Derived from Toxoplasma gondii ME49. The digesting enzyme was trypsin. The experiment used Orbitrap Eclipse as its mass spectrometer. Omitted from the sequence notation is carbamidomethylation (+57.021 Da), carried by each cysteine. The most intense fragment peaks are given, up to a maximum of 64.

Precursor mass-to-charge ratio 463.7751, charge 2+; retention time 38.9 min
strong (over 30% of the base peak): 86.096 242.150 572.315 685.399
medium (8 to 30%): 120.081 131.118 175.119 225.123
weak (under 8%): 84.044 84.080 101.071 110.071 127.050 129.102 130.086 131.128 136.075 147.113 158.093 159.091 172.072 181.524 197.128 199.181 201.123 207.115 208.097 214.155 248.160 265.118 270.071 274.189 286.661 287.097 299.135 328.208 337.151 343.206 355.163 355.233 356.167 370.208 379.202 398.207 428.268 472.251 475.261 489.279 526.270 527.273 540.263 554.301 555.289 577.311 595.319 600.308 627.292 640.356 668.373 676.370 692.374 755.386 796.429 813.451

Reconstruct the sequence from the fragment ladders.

The precursor has m/z 463.7751 and charge 2+, which gives a neutral mass of 925.536 Da.

Reading from the C-terminal end, the y series starts at water plus a proton (19.018):
y1 175.119: +156.101 = R
y2 274.189: +99.070 = V
y4 475.261: +201.072 = perhaps N + S (order unknown)
y5 572.315: +97.054 = P
y6 685.399: +113.084 = L/I
y7 813.451: +128.052 = Q
From the last y ion up to MH+: 113.09 = L/I

For the b series, read from the N-terminus and start from a proton (1.007):
b2 242.150: +241.143 = perhaps L/I + Q (order unknown)
b3 355.233: +113.083 = L/I

These steps get as far as LQLP[gap 201.072]VR, leaving the gaps open. Any L could be I.

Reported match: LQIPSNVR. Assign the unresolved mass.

Gap 201.072 -> SN (201.075)
Peptide mass: 925.535 Da (calculated).

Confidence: 0.99
Identified fragments: {"175.119": "y1", "274.189": "y2", "475.261": "y4", "572.315": "y5", "286.661": "y5^2+", "685.399": "y6", "343.206": "y6^2+", "813.451": "y7", "242.150": "b2", "355.233": "b3", "158.093": "y1-NH3", "554.301": "y5-H2O", "555.289": "y5-NH3", "668.373": "y6-NH3", "796.429": "y7-NH3", "225.123": "b2-NH3", "214.155": "a2", "299.135": "int(PSN)", "84.044": "immonium Q-NH3", "86.096": "immonium L/I", "101.071": "immonium Q"}